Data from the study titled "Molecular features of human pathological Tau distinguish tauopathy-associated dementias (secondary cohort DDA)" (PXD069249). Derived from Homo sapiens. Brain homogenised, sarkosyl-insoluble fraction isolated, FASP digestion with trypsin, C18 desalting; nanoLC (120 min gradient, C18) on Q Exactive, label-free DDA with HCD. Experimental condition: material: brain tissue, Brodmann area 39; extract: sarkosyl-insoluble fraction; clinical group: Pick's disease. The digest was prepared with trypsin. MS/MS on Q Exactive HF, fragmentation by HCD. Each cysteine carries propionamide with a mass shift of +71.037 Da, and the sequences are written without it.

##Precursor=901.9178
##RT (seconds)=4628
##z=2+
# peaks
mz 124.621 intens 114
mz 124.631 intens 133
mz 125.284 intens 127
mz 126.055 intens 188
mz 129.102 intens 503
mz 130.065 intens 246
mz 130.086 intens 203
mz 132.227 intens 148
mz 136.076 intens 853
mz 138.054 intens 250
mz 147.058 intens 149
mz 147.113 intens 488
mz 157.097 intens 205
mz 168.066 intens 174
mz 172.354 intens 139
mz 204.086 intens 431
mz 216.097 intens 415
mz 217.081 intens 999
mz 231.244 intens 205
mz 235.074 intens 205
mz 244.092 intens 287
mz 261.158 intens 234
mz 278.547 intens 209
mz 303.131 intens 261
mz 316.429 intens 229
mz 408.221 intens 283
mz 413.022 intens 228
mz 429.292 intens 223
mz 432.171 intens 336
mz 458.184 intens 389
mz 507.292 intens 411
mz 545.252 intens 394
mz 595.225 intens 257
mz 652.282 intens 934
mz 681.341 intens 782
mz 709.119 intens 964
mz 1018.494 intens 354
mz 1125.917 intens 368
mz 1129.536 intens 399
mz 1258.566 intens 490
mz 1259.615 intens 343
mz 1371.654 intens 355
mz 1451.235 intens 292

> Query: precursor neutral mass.
1801.821 Da, the result of (m/z minus 1.00728) times 2.

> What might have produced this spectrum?
1) TDSQLEDLGYCVFNK [0.99]

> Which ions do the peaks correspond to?
217.08 [b2], 136.08 [imm. Y], 681.34 [y5], 129.10 [y1-H2O], 1258.57 [y10], 147.11 [y1], 216.10 [SQ internal], 507.29 [y4], 1129.54 [y9], 545.25 [b5], 1371.65 [y11], 432.17 [b4], 408.22 [y3], 261.16 [y2], 130.09 [y1-NH3]

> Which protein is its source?
Microtubule-associated protein 2 (MAP2, P11137), residues 860 to 874.